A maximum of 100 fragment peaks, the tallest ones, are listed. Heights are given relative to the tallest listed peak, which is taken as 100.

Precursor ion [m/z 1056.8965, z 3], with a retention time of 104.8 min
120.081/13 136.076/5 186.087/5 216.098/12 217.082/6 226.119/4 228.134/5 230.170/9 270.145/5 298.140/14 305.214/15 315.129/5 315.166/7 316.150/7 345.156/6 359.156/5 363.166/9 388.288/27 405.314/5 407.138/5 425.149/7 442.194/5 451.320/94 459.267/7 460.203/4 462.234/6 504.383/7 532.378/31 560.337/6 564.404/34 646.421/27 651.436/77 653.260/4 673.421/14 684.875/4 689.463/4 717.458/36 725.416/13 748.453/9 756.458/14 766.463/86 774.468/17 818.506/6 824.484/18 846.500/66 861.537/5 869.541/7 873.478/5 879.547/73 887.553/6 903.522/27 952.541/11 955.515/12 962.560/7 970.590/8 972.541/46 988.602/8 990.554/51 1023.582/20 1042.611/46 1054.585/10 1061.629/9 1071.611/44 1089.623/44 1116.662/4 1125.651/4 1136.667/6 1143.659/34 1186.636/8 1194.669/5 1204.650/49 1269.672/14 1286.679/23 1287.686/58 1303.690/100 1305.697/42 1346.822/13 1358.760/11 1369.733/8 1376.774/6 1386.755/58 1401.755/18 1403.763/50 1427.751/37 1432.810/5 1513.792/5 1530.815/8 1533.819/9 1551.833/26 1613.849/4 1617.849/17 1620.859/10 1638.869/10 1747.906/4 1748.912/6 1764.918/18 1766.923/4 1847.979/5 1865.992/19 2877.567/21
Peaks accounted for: {"y1 +K(tmtpro)": 451.320, "y2 +L": 564.404, "y3 +S": 651.436, "y4 +D": 766.463, "y5 +L": 879.547, "y6 +Y": 1042.611, "y7 +T": 1143.659, "y8 +C(cam)": 1303.690, "y10 +QV": 1530.815, "y11 +S": 1617.849, "y12 +F": 1764.918, "b2 +K(tmtpro)V": 532.378, "b3 +N": 646.421, "b4 +A": 717.458, "b5 +E": 846.500, "b6 +G": 903.522, "b7 +S": 990.554, "b8 +V": 1089.623, "b9 +D": 1204.650, "b10 +T": 1305.697, "b12 +VF": 1551.833, "b13 +S": 1638.869, "b14 +Q": 1766.923, "b15 +V": 1865.992, "y4-H2O": 748.453, "y5-H2O": 861.537, "y7-H2O": 1125.651, "y10-NH3": 1513.792, "b7-H2O": 972.541, "b8-H2O": 1071.611, "b9-H2O": 1186.636, "b10-H2O": 1287.686, "b11-H2O": 1386.755, "b12-H2O": 1533.819, "b13-H2O": 1620.859, "b14-H2O": 1748.912, "b15-H2O": 1847.979, "a1": 405.314, "a2": 504.383, "a4": 689.463, "a5": 818.506, "a7": 962.560, "a8": 1061.629, "internal NA": 186.087, "internal SQ": 216.098, "internal DT": 217.082, "internal QV": 228.134, "internal VDT-H2O": 298.140, "internal NAE": 315.129, "internal SQV": 315.166, "internal VDT": 316.150, "internal FSQ-H2O": 345.156, "internal GSVD": 359.156, "internal FSQ": 363.166, "internal C(cam)TY-H2O": 407.138, "internal C(cam)TY": 425.149, "internal VFSQ": 462.234, "imm. F": 120.081, "imm. Y": 136.076, "whole tag": 305.214}
Peptide: K(tmtpro)VNAEGSVDTVFSQVC(cam)TYLDSLK(tmtpro), probability 0.99
Modifications: a TMTpro tag on K1, carbamidomethylation on C16 and a TMTpro tag on K23
Formula: C127[13C]14H228N30[15N]4O45S
Calculated mass: 3167.6670 Da
Precursor mass error: +0.2 ppm
Explained intensity: 76%
Bonds covered: 21 of 22
Neutral mass: 3167.668 Da
Residues the ladder does not order: K1-V2

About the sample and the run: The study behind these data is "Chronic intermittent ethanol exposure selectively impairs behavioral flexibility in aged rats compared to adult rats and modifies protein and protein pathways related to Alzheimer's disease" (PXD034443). The analysed material came from Rattus norvegicus. Conditions of this sample: material: hippocampus; time: young adult (8 weeks old at start); tmt mix: ethanol gavage and water gavage rats; fraction: 8. Protein cleavage by trypsin. The experiment used Q Exactive HF as its mass spectrometer.